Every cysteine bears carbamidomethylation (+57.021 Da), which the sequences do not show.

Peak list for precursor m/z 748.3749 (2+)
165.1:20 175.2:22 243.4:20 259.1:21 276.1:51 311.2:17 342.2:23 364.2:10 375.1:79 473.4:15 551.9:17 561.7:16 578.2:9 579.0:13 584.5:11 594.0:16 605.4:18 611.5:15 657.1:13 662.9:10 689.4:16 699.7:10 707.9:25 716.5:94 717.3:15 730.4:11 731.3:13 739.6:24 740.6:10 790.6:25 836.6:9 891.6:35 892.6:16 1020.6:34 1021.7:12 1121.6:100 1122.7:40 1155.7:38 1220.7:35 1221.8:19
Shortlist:
- M[+15.9949]QVTETTSEGLKR [firm]
PTMs: oxidation on M1 | Elemental formula: C60H106N18O24S | Monoisotopic mass: 1494.7348 Da | Precursor mass error: +0.3 ppm | Explained intensity: 59% | Cleavages seen: 8 of 12 | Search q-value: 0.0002 | Species: Methylorubrum extorquens | Precursor neutral mass: 1494.735 Da | Residues whose order the peaks leave open: M1-Q2, S8-E9, G10-K12
Fragment ions:
175.2,y1+
259.1,b2-NH3+
276.1,b2+
375.1,b3+
473.4,y4+
561.7,y10++
584.5,y5-H2O+
605.4,b5+
689.4,y6+
739.6,p-H2O++
790.6,y7+
891.6,y8+
892.6,y8+ 13C
1020.6,y9+
1021.7,y9+ 13C
1121.6,y10+
1122.7,y10+ 13C
1220.7,y11+
1221.8,y11+ 13C

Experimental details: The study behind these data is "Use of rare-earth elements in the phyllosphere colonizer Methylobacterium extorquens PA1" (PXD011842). Sampled organism(s): Methylorubrum extorquens PA1. Experimental condition: strain: PA1; material: bacterial cells. The peptides come from proteins digested with trypsin. Mass spectrometer Orbitrap Fusion, fragmentation HCD. Low-resolution MS/MS; allow 0.5 m/z on fragment masses.